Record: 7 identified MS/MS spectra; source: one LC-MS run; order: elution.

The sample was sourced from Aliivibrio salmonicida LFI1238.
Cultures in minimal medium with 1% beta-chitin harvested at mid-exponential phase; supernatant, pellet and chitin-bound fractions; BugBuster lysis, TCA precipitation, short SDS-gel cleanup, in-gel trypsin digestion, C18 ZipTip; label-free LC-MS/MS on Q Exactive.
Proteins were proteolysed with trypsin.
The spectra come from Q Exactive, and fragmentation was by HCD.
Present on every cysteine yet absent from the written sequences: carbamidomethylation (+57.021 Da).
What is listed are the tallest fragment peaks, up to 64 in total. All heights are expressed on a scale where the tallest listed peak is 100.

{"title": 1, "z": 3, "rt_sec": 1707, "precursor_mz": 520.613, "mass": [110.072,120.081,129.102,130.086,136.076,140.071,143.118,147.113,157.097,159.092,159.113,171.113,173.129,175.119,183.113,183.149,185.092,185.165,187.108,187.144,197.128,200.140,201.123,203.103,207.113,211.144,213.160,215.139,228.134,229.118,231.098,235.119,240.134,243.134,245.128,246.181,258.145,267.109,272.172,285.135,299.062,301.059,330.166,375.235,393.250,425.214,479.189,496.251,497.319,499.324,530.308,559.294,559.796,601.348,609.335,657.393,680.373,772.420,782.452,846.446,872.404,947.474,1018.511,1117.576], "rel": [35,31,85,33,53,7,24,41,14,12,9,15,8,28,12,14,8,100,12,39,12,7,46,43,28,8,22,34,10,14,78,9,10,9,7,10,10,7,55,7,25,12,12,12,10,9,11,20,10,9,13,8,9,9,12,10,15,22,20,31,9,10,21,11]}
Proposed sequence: VITEVAW[Dioxidation]QAHFVK (prob. 0.90)
Labelled peaks: 110.072 is Imm-H, 120.081 is Imm-F, 129.102 is y1-H2O, 130.086 is y1-NH3, 147.113 is y1, 159.092 is Imm-W, 185.165 is a2, 197.128 is y3^2, 213.160 is b2, 246.181 is y2, 330.166 is int TEV, 393.250 is y3, 530.308 is y4, 559.294 is y9^2, 559.796 is y9^2 isotope, 601.348 is y5, 947.474 is y7, 1018.511 is y8, 1117.576 is y9

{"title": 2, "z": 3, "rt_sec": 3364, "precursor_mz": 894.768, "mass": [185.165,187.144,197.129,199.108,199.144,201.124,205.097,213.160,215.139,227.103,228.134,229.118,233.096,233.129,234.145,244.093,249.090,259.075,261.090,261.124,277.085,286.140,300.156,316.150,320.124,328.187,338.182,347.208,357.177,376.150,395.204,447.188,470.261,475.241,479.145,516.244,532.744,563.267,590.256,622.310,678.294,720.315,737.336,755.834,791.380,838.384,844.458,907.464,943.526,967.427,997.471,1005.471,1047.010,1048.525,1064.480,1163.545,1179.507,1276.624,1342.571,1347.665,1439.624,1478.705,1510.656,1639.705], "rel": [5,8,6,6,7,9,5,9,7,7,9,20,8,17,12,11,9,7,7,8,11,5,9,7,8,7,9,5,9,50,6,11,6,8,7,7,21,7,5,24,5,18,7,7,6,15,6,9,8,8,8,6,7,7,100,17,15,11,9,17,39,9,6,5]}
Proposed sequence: GIGFDQLLVVEAPYDPETDFHYR picked at isotope +1 (prob. 0.99)
Labelled peaks: 185.165 is int LV-CO, 199.108 is int PE-CO, 199.144 is int VV, 201.124 is int VE-CO, 205.097 is int GF, 213.160 is int LV, 227.103 is int PE, 228.134 is b3, 229.118 is int VE, 233.129 is int PY-CO, 244.093 is int DQ, 261.124 is int PY, 300.156 is int VEA, 320.124 is int GFD, 328.187 is int VVE, 338.182 is y2, 357.177 is int DQL, 376.150 is int PYD, 447.188 is int APYD, 470.261 is int DQLL, 475.241 is y3, 532.744 is y8^2, 590.256 is y9^2, 622.310 is y4, 720.315 is y11^2, 737.336 is y5, 755.834 is y12^2, 838.384 is y6, 844.458 is b8, 943.526 is b9, 967.427 is y7, 1064.480 is y8, 1163.545 is b21-H2O^2, 1179.507 is y9, 1342.571 is y10, 1439.624 is y11, 1510.656 is y12, 1639.705 is y13

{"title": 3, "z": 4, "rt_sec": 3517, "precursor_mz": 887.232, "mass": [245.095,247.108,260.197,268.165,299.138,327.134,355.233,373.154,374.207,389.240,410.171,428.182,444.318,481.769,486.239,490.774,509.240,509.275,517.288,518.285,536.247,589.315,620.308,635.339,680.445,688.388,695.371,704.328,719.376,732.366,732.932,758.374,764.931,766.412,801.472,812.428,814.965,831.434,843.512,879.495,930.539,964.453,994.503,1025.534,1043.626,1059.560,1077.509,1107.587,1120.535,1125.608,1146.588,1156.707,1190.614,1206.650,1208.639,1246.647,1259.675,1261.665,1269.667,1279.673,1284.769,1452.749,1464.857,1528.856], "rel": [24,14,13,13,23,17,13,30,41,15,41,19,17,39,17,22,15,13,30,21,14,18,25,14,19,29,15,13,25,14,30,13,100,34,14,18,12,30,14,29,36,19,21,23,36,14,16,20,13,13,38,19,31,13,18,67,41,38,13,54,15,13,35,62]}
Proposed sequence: IITMPHVSDITAPIYYTVPM[Oxidation]QLLSYHVALIK picked at isotope +2 (prob. 0.90)
Labelled peaks: 260.197 is y2, 355.233 is int QLL, 373.154 is int PM[Oxidation]Q, 374.207 is int PIY, 410.171 is int YYT-H2O, 428.182 is int YYT, 444.318 is y4, 486.239 is int PM[Oxidation]QL, 536.247 is int PHVSD, 680.445 is y6, 732.932 is y13-CH4SO^2, 764.931 is y13^2, 843.512 is y7, 930.539 is y8, 994.503 is b9, 1043.626 is y9, 1107.587 is b10, 1156.707 is y10, 1190.614 is b11-H2O, 1208.639 is b11, 1261.665 is b12-H2O, 1279.673 is b12, 1284.769 is y11, 1464.857 is y13-CH4SO, 1528.856 is y13

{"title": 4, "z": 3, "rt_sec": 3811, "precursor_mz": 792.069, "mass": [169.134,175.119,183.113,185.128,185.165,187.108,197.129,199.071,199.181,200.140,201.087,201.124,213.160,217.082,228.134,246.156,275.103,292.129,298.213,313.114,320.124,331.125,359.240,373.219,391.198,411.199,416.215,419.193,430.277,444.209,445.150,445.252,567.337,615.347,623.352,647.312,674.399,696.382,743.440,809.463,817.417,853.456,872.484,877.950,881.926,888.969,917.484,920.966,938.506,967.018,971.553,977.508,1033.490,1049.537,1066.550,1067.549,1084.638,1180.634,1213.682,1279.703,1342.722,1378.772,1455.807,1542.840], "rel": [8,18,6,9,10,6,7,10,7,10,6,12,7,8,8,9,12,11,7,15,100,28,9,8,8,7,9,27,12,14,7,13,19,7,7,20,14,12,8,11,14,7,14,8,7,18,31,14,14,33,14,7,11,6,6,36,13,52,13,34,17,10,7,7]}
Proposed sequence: DGFVISGGGGM[Oxidation]VVIEELEHALAR picked at isotope +2 (prob. 0.99)
Labelled peaks: 175.119 is y1, 183.113 is int IS-H2O, 185.128 is int AL, 185.165 is int VI-CO, 201.124 is int IS, 213.160 is int VI, 246.156 is y2, 292.129 is a3, 320.124 is b3, 359.240 is y3, 391.198 is a4, 419.193 is b4, 430.277 is y4, 567.337 is y5, 696.382 is y6, 809.463 is y7, 888.969 is y18-CH4SO^2, 920.966 is y18^2, 938.506 is y8, 977.508 is y19^2, 1049.537 is y9-H2O, 1067.549 is y9, 1180.634 is y10, 1279.703 is y11, 1378.772 is y12

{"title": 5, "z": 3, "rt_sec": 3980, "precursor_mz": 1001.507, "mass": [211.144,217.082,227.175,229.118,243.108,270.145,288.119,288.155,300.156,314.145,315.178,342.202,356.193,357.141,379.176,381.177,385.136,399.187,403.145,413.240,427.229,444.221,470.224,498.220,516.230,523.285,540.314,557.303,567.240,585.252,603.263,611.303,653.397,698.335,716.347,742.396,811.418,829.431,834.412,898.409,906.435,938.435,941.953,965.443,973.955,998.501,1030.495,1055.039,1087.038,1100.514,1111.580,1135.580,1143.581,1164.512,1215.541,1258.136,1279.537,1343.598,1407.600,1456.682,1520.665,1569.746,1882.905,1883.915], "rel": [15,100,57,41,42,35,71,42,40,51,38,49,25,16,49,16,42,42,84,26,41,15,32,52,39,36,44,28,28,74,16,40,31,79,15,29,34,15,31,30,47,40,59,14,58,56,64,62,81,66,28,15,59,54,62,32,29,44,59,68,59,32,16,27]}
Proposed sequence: SISEADLLLIANQIIQDHENYLEGM[Oxidation]R picked at isotope +1 (prob. 0.99)
Labelled peaks: 270.145 is b3-H2O, 288.119 is int SEA, 288.155 is b3, 300.156 is int ADL, 314.145 is int ANQ, 315.178 is y3-CH4SO, 342.202 is int DLL, 356.193 is int NQI, 379.176 is y3, 399.187 is b4-H2O, 403.145 is int SEAD, 413.240 is int ADLL, 427.229 is int IANQ, 444.221 is y4-CH4SO, 470.224 is b5-H2O, 557.303 is y5-CH4SO, 585.252 is b6-H2O, 603.263 is b6, 698.335 is b7-H2O, 716.347 is b7, 811.418 is b8-H2O, 829.431 is b8, 834.412 is y7-CH4SO, 898.409 is y7, 906.435 is y15-CH4SO^2, 938.435 is y15^2, 941.953 is y16-CH4SO^2, 965.443 is y16-NH3^2, 973.955 is y16^2, 998.501 is y17-CH4SO^2, 1030.495 is y17^2, 1055.039 is y18-CH4SO^2, 1087.038 is y18^2, 1100.514 is y9-CH4SO, 1111.580 is y19-CH4SO^2, 1143.581 is y19^2, 1164.512 is y9, 1215.541 is y10-CH4SO, 1279.537 is y10, 1343.598 is y11-CH4SO, 1407.600 is y11, 1456.682 is y12-CH4SO, 1882.905 is y16-CH4SO, 1883.915 is y16-CH4SO isotope

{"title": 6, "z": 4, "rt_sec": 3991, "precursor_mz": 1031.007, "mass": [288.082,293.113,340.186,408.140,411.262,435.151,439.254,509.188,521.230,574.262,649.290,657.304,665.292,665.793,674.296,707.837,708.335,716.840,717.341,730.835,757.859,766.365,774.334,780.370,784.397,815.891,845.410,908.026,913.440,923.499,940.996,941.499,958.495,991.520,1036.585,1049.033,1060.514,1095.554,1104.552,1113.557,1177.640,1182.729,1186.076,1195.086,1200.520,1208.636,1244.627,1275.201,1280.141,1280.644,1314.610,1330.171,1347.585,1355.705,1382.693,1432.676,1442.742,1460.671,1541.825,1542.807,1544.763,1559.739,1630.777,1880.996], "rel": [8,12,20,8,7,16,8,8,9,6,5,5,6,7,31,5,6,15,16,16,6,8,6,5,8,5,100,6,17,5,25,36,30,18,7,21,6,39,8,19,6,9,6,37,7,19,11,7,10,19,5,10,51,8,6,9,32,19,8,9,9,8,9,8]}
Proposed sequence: FTTSHPLEFGDDIVAVYEDTPELVSFLHLPVQSGSDR picked at isotope +3 (prob. 0.99)
Labelled peaks: 288.082 is int GDD, 293.113 is int YE, 340.186 is int PLE, 408.140 is int YED, 435.151 is int FGDD, 439.254 is int PELV, 509.188 is int YEDT, 521.230 is y5, 574.262 is b5, 649.290 is y6, 665.292 is b12-H2O^2, 665.793 is b12-H2O^2 isotope, 674.296 is b12^2, 730.835 is b13^2, 780.370 is b14^2, 784.397 is b7, 815.891 is b15^2, 845.410 is y8, 913.440 is b8, 940.996 is y17^2, 941.499 is y17^2 isotope, 958.495 is y9, 991.520 is y18^2, 1049.033 is y19^2, 1060.514 is b9, 1095.554 is y10, 1104.552 is y20-H2O^2, 1113.557 is y20^2, 1186.076 is y21-H2O^2, 1195.086 is y21^2, 1208.636 is y11, 1244.627 is y22^2, 1280.141 is y23^2, 1280.644 is y23^2 isotope, 1347.585 is b12, 1355.705 is y12, 1432.676 is a13, 1442.742 is y13, 1460.671 is b13, 1559.739 is b14, 1630.777 is b15, 1880.996 is y17

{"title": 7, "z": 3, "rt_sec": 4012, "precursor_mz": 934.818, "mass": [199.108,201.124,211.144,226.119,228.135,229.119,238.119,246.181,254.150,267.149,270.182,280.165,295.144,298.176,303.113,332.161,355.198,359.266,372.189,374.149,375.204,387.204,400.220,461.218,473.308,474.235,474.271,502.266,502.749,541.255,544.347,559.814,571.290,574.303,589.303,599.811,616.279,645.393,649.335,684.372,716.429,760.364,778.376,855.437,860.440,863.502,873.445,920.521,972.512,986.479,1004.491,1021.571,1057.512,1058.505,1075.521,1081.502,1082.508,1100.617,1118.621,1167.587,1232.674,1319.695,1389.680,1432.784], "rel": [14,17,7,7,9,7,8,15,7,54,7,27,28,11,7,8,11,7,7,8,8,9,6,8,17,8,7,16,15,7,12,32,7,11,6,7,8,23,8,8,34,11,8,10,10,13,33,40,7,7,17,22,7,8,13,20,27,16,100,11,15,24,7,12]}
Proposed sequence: FFPSIGFSIGNMALSNPTGFATANLVK picked at isotope +1 (prob. 0.99)
Labelled peaks: 199.108 is int PT, 201.124 is int SI, 228.135 is int NL, 246.181 is y2, 267.149 is a2, 280.165 is int PSI-H2O, 295.144 is b2, 298.176 is int PSI, 303.113 is int GNM, 332.161 is int FPS, 355.198 is int PSIG, 359.266 is y3, 372.189 is int SIGN, 374.149 is int GNMA, 400.220 is int TANL, 461.218 is b4-H2O, 473.308 is y4, 474.235 is int PTGFA, 502.266 is int PSIGF, 544.347 is y5, 559.814 is y11^2, 574.303 is b5-H2O, 645.393 is y6, 649.335 is b6, 716.429 is y7, 863.502 is y8, 920.521 is y9, 1021.571 is y10, 1100.617 is y11-H2O, 1118.621 is y11, 1167.587 is b11, 1232.674 is y12, 1319.695 is y13, 1432.784 is y14